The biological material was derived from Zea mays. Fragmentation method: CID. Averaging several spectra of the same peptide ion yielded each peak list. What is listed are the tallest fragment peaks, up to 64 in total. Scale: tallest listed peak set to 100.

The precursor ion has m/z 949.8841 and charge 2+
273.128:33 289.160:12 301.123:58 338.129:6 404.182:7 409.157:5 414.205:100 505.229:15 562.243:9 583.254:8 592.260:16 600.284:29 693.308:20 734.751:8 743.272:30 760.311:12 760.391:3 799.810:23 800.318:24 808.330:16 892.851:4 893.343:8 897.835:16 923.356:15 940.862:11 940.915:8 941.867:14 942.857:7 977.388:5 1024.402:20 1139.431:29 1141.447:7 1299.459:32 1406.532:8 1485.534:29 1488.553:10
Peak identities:
- y2, 289.160
- y3, 404.182
- y4, 505.229
- y5, 592.260
- y6, 693.308
- y7, 808.330
- y8, 923.356
- y9, 1024.402
- y10, 1139.431
- y11, 1299.459
- y12, 1485.534
- y12++, 743.272
- y13++, 799.810
- y14++, 892.851
- b2, 301.123
- b3, 414.205
- b4, 600.284
- b5, 760.311
- y12-NH3++, 734.751
- b4-NH3, 583.254
- a2, 273.128
- p-H2O++, 940.862
- y13++ M+1, 800.318
- y14++ M+1, 893.343
Top hit: NWIWC(+57.02)DTDDTSTDNR (confidence 0.99)
Mods: carbamidomethylation on C5 | Elemental formula: C78H111N23O31S | Monoisotopic mass: 1897.7537 Da